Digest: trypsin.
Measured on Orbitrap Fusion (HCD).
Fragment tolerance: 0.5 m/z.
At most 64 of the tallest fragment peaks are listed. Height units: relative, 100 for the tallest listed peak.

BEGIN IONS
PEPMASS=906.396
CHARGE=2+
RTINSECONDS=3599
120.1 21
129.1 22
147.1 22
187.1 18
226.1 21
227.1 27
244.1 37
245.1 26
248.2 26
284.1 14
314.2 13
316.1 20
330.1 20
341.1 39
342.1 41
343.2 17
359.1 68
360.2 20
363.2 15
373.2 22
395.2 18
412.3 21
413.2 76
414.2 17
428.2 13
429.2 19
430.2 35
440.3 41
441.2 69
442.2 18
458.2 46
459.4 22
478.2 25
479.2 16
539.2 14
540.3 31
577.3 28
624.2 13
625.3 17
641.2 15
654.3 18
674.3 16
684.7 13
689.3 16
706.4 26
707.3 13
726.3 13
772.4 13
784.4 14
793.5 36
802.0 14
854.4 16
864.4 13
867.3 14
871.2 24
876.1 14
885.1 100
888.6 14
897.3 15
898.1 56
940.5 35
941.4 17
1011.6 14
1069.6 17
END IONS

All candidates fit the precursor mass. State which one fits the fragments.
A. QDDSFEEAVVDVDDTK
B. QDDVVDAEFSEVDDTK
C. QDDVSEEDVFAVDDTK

Chosen: B (QDDVVDAEFSEVDDTK). b and y ions that find a matching peak: 8 for A, 13 for B and 10 for C.

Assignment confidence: 0.99
Fragment assignments: 441.2 (b4-NH3) | 359.1 (b3) | 458.2 (b4) | 342.1 (b3-NH3) | 341.1 (b3-H2O) | 244.1 (b2) | 793.5 (y7) | 940.5 (y8) | 430.2 (a4) | 540.3 (b5-NH3) | 577.3 (y5) | 227.1 (b2-NH3) | 706.4 (y6) | 248.2 (y2) | 478.2 (y4) | 147.1 (y1) | 129.1 (y1-H2O) | 120.1 (imm(F)) | 226.1 (b2-H2O) | 360.2 (b3 isotope) | 442.2 (b4-NH3 isotope) | 654.3 (b6-H2O) | 941.4 (y8 isotope) | 1069.6 (y9) | 854.4 (b8-H2O) | 689.3 (y6-NH3) | 363.2 (y3) | 897.3 (precursor-H2O++) | 539.2 (b5-H2O) | 707.3 (y6 isotope) | 726.3 (b7-NH3)